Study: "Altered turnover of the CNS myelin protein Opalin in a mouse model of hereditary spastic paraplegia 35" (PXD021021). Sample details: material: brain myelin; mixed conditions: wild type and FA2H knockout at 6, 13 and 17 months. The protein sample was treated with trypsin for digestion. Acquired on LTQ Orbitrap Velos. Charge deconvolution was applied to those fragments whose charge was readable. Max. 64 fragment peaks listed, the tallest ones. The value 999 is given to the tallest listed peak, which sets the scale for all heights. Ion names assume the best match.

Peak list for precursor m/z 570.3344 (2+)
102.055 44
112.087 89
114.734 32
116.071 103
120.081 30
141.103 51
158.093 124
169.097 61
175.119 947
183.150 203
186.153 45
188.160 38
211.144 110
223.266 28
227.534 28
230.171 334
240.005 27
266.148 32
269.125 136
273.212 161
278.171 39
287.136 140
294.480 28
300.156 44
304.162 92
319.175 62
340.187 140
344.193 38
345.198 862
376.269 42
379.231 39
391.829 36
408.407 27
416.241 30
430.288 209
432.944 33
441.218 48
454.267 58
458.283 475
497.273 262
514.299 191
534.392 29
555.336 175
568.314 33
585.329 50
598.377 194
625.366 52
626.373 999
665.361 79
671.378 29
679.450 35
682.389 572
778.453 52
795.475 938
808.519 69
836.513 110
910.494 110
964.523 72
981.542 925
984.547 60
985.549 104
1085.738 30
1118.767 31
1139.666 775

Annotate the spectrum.
175.12 y1 +R, 304.16 y2 +E, 514.30 y4 +PI, 682.39 y6 +PA, 795.48 y7 +L, 345.20 b1 +(+229.16)-D, 458.28 b2 +L, 555.34 b3 +P, 626.37 b4 +A, 836.51 b6 +PI, 158.09 y1-NH3, 287.14 y2-NH3, 497.27 y4-NH3, 568.31 y5-NH3, 665.36 y6-NH3, 778.45 y7-NH3, 430.29 a2, 598.38 a4, 808.52 a6, 1139.67 p, 141.10 PA-CO internal, 169.10 PA internal, 183.15 LP-CO internal, 211.14 LP internal, 340.19 PIE internal, 102.06 immonium E, 112.09 immonium R-NH3, 230.17 whole tag

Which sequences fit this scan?
(+229.16)-DLPAPIER
ID confidence: 99%
Other possibilities: nothing close

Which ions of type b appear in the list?
b1, b2, b3, b4 and b6.

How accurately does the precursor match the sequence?
Against the calculated m/z of 570.3347, the error is -0.6 ppm.

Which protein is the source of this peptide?
Immunoglobulin heavy constant gamma 2A (Ighg2a, P01865), residues 209 to 216 (other genes whose proteins hold it: 2).

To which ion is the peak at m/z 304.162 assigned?
The ion at m/z 304.162 is y2, corresponding to the last 2 residues (ER), charge 1+.